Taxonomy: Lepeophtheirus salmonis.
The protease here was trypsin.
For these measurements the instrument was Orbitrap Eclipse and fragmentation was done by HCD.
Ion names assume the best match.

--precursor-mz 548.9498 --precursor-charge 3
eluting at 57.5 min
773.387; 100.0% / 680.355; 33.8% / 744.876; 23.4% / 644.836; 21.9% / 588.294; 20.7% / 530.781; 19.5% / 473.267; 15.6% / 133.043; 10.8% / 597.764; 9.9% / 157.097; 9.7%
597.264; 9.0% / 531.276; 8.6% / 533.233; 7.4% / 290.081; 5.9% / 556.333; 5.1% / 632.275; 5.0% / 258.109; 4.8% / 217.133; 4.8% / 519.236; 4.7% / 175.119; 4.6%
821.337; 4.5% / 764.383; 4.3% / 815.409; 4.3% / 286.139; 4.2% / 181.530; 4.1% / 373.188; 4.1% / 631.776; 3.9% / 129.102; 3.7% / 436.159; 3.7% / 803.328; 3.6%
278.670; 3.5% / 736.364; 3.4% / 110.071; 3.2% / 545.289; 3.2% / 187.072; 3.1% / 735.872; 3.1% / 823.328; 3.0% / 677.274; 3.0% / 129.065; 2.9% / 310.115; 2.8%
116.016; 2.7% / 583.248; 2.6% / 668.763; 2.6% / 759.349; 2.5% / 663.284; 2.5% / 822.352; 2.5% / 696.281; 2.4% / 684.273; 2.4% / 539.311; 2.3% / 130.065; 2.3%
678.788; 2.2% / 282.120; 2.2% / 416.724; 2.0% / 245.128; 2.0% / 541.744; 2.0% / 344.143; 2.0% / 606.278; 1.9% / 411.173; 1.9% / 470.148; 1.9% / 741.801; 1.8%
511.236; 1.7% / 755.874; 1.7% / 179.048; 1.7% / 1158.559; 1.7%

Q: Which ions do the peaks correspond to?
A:
y1+ 175.119
y4+ 556.333
y4++ 278.670
y6++ 416.724
y7++ 473.267
y8++ 530.781
y9++ 588.294
y10++ 644.836
y11++ 680.355
y12++ 744.876
y13++ 773.387
b2+ 157.097
b3+ 286.139
b13++ 735.872
y4-NH3+ 539.311
y6-NH3+ 815.409
y9-NH3+ 1158.559
y12-NH3++ 736.364
y13-H2O++ 764.383
a2+ 129.102
int(GE) 187.072
int(GEA) 258.109
int(LDD) 344.143

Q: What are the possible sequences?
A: VGEALDDIFEPQRR
Reliability: almost certain
Competing matches: none

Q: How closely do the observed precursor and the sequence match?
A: We calculate m/z 548.9495, so the error is +0.5 ppm.